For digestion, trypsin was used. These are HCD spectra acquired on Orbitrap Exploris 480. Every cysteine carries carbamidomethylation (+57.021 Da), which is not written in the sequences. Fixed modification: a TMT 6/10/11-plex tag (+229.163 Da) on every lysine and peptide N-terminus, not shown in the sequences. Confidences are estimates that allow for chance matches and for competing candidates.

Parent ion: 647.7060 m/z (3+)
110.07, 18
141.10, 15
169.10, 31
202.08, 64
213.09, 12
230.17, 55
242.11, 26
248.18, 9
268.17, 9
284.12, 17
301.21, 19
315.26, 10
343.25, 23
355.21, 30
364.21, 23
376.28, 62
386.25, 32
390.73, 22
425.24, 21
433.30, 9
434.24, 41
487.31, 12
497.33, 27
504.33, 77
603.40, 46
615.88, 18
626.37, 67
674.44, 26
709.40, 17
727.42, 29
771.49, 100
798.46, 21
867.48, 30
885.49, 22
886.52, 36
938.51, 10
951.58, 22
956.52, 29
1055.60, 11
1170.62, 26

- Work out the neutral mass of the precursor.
  Neutral mass: 1940.096 Da; formula: (m/z − 1.00728) × 3.

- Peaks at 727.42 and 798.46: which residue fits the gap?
  Observed difference: 71.04. Matching residue: alanine (A). Residue mass: 71.04.

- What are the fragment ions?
  m/z 771.49: y5
m/z 504.33: y2
m/z 626.37: b4
m/z 376.28: y1
m/z 230.17: cleaved tag
m/z 603.40: y3
m/z 886.52: y6
m/z 386.25: y5²⁺
m/z 169.10: internal PA
m/z 867.48: b7-H2O
m/z 956.52: b8
m/z 727.42: b5
m/z 497.33: b3
m/z 1170.62: b10
m/z 674.44: y4
m/z 885.49: b7
m/z 798.46: b6
m/z 301.21: b1
m/z 709.40: b5-H2O
m/z 284.12: internal DPA
m/z 141.10: internal PA-CO
m/z 213.09: internal DP
m/z 487.31: y2-NH3
m/z 1055.60: b9
m/z 938.51: b8-H2O
m/z 268.17: internal PAV

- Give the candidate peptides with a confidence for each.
  APVETASAVDPAVQK
Estimated confidence: 0.99

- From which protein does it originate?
  BON domain-containing protein (EU348_04810, A0A411DJK4, Chryseobacterium indologenes), residues 94 to 108.

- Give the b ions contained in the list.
  b1, b3, b4, b5, b6, b7, b8, b9 and b10.

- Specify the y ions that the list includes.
  y1, y2, y3, y4, y5 and y6.